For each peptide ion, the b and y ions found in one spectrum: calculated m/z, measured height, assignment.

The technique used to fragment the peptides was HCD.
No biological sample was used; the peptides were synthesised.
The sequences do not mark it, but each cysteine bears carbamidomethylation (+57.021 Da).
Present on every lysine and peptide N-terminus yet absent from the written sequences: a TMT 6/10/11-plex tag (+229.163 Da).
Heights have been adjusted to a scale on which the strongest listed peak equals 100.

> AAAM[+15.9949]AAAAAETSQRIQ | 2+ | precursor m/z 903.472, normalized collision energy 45
147.076[16] (y1)
260.160[9] (y2)
301.207[100] (b1)
372.244[89] (b2)
416.262[7] (y3)
443.282[64] (b3)
544.320[9] (y4)
590.317[8] (b4)
631.352[12] (y5)
661.354[6] (b5)
732.391[20] (b6)
803.428[2] (b7)
861.442[2] (y7)
874.465[2] (b8)
932.480[3] (y8)
1003.517[4] (y9)
1074.545[5] (b10)
1145.591[6] (y11)
1216.628[7] (y12)

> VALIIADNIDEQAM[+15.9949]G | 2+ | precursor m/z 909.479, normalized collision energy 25
223.075[93] (y2)
294.112[100] (y3)
329.239[12] (b1)
400.276[11] (b2)
422.170[32] (y4)
513.360[32] (b3)
551.213[7] (y5)
626.444[74] (b4)
666.240[14] (y6)
739.528[89] (b5)
810.565[56] (b6)
925.592[44] (b7)
1039.635[51] (b8)
1079.431[5] (y10)
1152.719[77] (b9)
1192.515[5] (y11)
1267.746[47] (b10)
1396.788[54] (b11)
1524.847[47] (b12)
1595.884[26] (b13)

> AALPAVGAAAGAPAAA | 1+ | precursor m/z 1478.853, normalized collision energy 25
301.207[2] (b1)
329.182[4] (y4)
372.244[4] (b2)
485.328[30] (b3)
528.278[1] (y7)
582.381[1] (b4)
653.418[9] (b5)
727.373[1] (y10)
752.487[28] (b6)
809.508[7] (b7)
826.442[2] (y11)
880.545[19] (b8)
951.582[24] (b9)
994.532[19] (y13)
1022.620[28] (b10)
1079.641[21] (b11)
1107.616[2] (y14)
1150.678[100] (b12)
1178.653[1] (y15)
1318.768[8] (b14)
1389.805[13] (b15)

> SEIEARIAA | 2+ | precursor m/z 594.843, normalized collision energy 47
161.092[14] (y2)
274.176[4] (y3)
317.202[24] (b1)
430.277[25] (y4)
446.245[100] (b2)
458.258[18] (b6++)
501.314[47] (y5)
514.801[2] (b7++)
559.329[63] (b3)
630.357[5] (y6)
688.371[57] (b4)
743.441[8] (y7)
759.409[18] (b5)
872.484[4] (y8)

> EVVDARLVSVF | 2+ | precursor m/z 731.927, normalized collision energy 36
166.086[13] (y1)
265.155[3] (y2)
359.213[21] (b1)
450.261[12] (b6++)
506.803[54] (b7++)
556.337[6] (b8++)
557.350[13] (b3)
599.853[24] (b9++)
649.388[16] (b10++)
672.377[79] (b4)
720.440[2] (y6)
743.414[6] (b5)
791.477[100] (y7)
899.515[6] (b6)
906.504[6] (y8)
1005.573[8] (y9)
1012.599[2] (b7)
1104.641[15] (y10)
1111.667[1] (b8)
1198.699[6] (b9)

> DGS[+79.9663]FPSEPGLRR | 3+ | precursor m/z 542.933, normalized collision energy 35
175.119[29] (y1)
299.693[100] (y5++)
331.220[2] (y2)
345.197[5] (b1)
364.214[2] (y6++)
402.219[4] (b2)
444.304[2] (y3)
456.257[17] (y8++)
501.326[3] (y4)
529.791[6] (y9++)
598.378[21] (y5)
727.421[2] (y6)
814.453[4] (y7)

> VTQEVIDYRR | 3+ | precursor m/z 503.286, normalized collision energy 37
166.114[1] (y2++)
175.119[30] (y1)
247.645[100] (y3++)
305.159[4] (y4++)
329.239[12] (b1)
331.220[1] (y2)
361.701[5] (y5++)
411.235[15] (y6++)
430.286[13] (b2)
475.756[1] (y7++)
494.283[9] (y3)
539.786[1] (y8++)
558.345[20] (b3)
590.309[8] (y9++)
609.310[6] (y4)
667.369[4] (b9++)
687.387[35] (b4)
722.394[4] (y5)
786.456[9] (b5)
821.463[1] (y6)
899.540[2] (b6)
1014.567[10] (b7)

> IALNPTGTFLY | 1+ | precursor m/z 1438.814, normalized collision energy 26
343.254[10] (b1)
414.291[14] (b2)
527.375[31] (b3)
641.418[100] (b4)
701.350[1] (y6)
738.471[6] (b5)
798.403[36] (y7)
839.519[26] (b6)
896.540[17] (b7)
912.446[11] (y8)
997.588[43] (b8)
1025.530[2] (y9)
1096.567[6] (y10)
1144.656[50] (b9)
1257.740[80] (b10)

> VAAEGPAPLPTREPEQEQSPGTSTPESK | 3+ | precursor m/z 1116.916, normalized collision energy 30
329.239[61] (b1)
376.276[17] (y1)
400.276[41] (b2)
463.308[46] (y2)
471.313[39] (b3)
566.806[24] (y9++)
600.355[80] (b4)
610.322[9] (y10++)
657.377[41] (b5)
689.403[100] (y4)
695.406[6] (b12++)
759.927[26] (b13++)
790.451[20] (y5)
825.467[37] (b7)
872.975[17] (b15++)
877.483[30] (y6)
915.950[6] (y15++)
937.004[7] (b16++)
978.531[7] (y7)
1001.526[17] (b17++)
1035.604[37] (b9)
1065.555[30] (b18++)
1109.071[44] (b19++)
1132.605[74] (y9)
1157.597[20] (b20++)
1219.637[24] (y10)
1236.632[7] (b22++)
1262.640[13] (y21++)
1280.148[7] (b23++)
1330.672[13] (b24++)
1346.685[15] (y23++)
1347.695[57] (y11)
1375.196[20] (y24++)
1439.717[7] (y25++)
1476.738[26] (y12)
1518.848[6] (b13)
1604.797[9] (y13)
1830.892[4] (y15)

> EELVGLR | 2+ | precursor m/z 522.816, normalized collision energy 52
175.119[62] (y1)
288.203[4] (y2)
345.224[6] (y3)
359.213[32] (b1)
444.293[6] (y4)
488.255[100] (b2)
557.377[9] (y5)
601.339[42] (b3)
686.420[7] (y6)
700.408[8] (b4)
757.429[5] (b5)